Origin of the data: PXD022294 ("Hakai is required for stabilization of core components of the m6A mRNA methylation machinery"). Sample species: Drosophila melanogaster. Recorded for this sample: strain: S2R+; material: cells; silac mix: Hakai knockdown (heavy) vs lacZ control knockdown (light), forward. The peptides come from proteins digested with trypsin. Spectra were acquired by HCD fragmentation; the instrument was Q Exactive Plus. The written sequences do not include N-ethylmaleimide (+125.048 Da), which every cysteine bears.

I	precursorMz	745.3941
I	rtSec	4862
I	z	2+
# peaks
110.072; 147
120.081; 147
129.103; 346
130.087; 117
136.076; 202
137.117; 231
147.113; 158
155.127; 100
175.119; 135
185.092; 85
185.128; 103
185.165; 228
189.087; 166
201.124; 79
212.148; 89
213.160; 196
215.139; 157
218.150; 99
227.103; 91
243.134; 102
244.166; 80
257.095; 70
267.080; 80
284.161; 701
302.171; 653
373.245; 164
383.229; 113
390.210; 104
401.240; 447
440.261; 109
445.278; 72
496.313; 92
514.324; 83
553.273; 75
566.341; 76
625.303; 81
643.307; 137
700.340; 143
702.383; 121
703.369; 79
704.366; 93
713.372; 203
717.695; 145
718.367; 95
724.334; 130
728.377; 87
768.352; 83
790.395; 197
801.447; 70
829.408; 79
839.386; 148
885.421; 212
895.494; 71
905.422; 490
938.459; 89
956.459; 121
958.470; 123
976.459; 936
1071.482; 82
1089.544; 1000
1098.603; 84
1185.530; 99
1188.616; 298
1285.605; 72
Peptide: TSLVLADSEENLAK (confidence 99%)
Mods: none
Calculated monoisotopic mass: 1488.7672 Da
Precursor error: +4.4 ppm
Matched intensity: 59%
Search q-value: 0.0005
Order taken from the database: T1-S2, N11-L12
Peak assignments: 129.103: y1-H2O, 130.087: y1-NH3, 147.113: y1, 185.128: internal LA, 185.165: internal LV-CO, 189.087: b2, 201.124: y2-NH3, 213.160: internal LV, 218.150: y2, 284.161: b3-H2O, 302.171: b3, 373.245: a4, 383.229: b4-H2O, 401.240: b4, 445.278: y4, 496.313: b5-H2O, 514.324: b5, 703.369: y6, 790.395: y7, 905.422: y8, 976.459: y9, 1089.544: y10, 1188.616: y11